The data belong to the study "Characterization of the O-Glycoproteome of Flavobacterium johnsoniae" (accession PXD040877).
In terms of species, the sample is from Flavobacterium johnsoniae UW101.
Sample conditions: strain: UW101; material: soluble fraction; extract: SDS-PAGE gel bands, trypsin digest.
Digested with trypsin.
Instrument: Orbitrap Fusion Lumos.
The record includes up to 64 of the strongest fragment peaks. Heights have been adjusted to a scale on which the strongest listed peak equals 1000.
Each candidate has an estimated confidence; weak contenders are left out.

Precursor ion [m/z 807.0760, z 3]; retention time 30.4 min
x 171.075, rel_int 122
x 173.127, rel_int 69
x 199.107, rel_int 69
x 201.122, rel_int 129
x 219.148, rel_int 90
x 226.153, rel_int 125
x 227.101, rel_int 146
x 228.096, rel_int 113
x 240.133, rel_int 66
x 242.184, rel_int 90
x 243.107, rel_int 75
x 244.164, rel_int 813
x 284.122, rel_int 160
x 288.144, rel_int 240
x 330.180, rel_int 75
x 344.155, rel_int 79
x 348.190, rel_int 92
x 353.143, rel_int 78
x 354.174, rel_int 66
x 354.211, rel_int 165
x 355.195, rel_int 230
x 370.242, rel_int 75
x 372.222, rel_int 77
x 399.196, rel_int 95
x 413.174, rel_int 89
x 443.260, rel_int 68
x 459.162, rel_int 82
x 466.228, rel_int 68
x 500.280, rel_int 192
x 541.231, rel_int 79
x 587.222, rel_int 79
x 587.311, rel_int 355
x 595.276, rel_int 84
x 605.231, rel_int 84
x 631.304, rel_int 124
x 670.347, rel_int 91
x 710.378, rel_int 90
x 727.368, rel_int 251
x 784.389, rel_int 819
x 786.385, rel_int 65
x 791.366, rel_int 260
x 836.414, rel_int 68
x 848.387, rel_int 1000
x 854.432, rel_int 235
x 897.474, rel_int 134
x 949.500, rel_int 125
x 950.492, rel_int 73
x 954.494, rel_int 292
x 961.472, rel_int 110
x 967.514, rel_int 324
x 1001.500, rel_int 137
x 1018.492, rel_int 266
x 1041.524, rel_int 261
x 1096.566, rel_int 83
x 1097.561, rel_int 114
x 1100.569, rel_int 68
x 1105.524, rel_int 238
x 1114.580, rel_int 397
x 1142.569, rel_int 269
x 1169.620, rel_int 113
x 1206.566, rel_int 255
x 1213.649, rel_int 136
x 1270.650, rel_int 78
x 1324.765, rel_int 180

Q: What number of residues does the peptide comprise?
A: 24 residues.

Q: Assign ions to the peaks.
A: 244.164 (y(2)), 372.222 (y(3)), 443.260 (y(4)), 500.280 (y(5)), 587.311 (y(6)), 791.366 (y(8)), 848.387 (y(9)), 961.472 (y(10)), 1018.492 (y(11)), 1105.524 (y(12)), 1206.566 (y(13)), 242.184 (b(2)), 370.242 (b(3)), 710.378 (b(6)), 854.432 (b(8)), 967.514 (b(9)), 1114.580 (b(10)), 1213.649 (b(11)), 226.153 (y(2)-H2O), 354.211 (y(3)-H2O), 355.195 (y(3)-NH3), 670.347 (y(7)-CH4SO), 727.368 (y(8)-CH4SO), 784.389 (y(9)-CH4SO), 897.474 (y(10)-CH4SO), 954.494 (y(11)-CH4SO), 1041.524 (y(12)-CH4SO), 1142.569 (y(13)-CH4SO), 595.276 (y(13)-NH3++), 836.414 (b(8)-H2O), 949.500 (b(9)-H2O), 950.492 (b(9)-NH3), 1096.566 (b(10)-H2O), 1097.561 (b(10)-NH3), 173.127 (SL-CO internal), 199.107 (PE-CO internal), 201.122 (SL internal), 227.101 (PE internal), 243.107 (QN internal), 284.122 (PEG internal), 330.180 (SLF-H2O internal), 344.155 (SGAQ internal), 348.190 (SLF internal), 354.174 (GAQP internal), 631.304 (PEGSLF internal)

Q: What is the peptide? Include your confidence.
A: IKQNPEGSLFVTSGLGGM[Oxidation]SGAQPK - 0.99